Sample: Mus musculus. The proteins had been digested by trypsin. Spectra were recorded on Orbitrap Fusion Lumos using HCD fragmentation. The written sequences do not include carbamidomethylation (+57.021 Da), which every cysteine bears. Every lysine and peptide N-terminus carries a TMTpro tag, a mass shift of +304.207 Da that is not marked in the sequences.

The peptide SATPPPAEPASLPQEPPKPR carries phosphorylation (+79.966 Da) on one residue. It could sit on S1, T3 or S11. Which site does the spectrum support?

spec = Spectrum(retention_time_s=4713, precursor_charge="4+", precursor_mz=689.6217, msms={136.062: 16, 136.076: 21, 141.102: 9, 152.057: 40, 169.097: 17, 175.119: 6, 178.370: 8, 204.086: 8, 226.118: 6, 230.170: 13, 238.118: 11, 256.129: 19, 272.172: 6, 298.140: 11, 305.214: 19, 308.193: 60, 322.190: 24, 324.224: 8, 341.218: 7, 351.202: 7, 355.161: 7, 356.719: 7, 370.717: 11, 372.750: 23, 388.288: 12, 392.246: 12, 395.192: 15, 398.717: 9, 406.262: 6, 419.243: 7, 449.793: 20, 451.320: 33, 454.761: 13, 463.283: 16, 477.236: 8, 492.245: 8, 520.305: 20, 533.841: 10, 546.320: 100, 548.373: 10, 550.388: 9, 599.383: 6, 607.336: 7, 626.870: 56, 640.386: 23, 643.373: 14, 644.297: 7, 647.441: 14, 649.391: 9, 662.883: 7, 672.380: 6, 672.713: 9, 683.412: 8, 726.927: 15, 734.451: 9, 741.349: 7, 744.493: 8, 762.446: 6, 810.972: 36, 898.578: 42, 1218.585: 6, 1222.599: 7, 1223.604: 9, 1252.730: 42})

The modification is located at T3, i.e. SAT(+79.97)PPPAEPASLPQEPPKPR. Take b1 at 392.246 and b2 at 463.283: this evidence fits T3 and not S1. The evidence from b3 at 644.297, y10^2 at 726.927 and y12^2 at 810.972 fits T3 and not S11.

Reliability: 99%
Peak labels:
b3-98 546.320
y8^2 626.870
y5 898.578
y8 1252.730
y12^2 810.972
y5^2 449.793
int PAS 256.129
tag ion 305.214
b2 463.283
y10^2 726.927
int PPAE 395.192
b4-98 643.373
b1 392.246
int PAS-18 238.118
int PAE 298.140
y16^3 isotope 672.713
int PPPAE 492.245
y9^2 683.412
b3 644.297
b4 741.349
int PQE 355.161
y16^3 672.380
y1 175.119
y11^2 762.446
y2 272.172